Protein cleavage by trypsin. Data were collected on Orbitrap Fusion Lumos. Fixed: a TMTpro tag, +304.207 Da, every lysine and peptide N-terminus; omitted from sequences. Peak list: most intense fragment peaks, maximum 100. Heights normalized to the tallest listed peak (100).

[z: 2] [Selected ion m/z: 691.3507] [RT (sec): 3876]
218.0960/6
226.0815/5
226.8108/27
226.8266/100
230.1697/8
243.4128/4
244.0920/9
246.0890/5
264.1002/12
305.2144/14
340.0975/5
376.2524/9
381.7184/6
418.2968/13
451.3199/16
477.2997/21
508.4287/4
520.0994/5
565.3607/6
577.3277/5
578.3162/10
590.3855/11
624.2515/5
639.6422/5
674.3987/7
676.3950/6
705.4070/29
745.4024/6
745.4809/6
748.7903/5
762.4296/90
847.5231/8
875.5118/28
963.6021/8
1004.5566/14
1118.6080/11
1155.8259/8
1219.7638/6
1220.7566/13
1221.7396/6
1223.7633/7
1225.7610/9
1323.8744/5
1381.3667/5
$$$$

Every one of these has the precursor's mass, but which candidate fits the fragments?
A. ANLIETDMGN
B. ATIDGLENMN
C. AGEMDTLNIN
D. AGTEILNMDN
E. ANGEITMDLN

B
Matched b and y fragment ions: 1 for A, 9 for B, 1 for C, 1 for D and 1 for E.

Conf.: almost certain
Fragment annotation: y2-H2O 246.0890 | y2 264.1002 | intact tag 305.2144 | b1 376.2524 | b2 477.2997 | b3 590.3855 | b4 705.4070 | b5 762.4296 | a6 847.5231 | b6 875.5118 | b7 1004.5566 | b8 1118.6080